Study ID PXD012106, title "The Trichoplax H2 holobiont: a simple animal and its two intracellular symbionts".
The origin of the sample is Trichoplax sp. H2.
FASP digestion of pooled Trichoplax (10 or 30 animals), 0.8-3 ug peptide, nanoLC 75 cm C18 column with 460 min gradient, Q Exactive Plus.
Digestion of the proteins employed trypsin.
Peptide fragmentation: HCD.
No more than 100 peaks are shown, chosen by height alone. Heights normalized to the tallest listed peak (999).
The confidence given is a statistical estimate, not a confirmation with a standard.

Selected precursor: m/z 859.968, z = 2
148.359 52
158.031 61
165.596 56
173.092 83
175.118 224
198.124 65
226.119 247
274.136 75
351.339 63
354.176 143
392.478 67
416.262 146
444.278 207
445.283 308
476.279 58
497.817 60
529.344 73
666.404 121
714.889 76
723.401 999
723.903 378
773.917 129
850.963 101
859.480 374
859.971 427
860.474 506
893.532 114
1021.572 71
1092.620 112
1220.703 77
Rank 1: TATPQQAQQVHLQLR
Est. probability: 99%
Mods: none | Intensity explained: 76% | Protein match: Triosephosphate isomerase (TRIADDRAFT_38509, B3SCI7) | Residues: 175-189
Peak assignments: 173.092 -> b2, 175.118 -> y1, 198.124 -> int PQ-CO, 226.119 -> int PQ, 274.136 -> b3, 354.176 -> int PQQ, 416.262 -> y3, 529.344 -> y4, 666.404 -> y5, 714.889 -> y12-NH3(2+), 723.401 -> y12(2+), 723.903 -> y12(2+) 13C, 773.917 -> y13(2+), 850.963 -> prec-H2O(2+), 859.971 -> prec(2+), 860.474 -> prec(2+) 13C, 893.532 -> y7, 1021.572 -> y8, 1092.620 -> y9, 1220.703 -> y10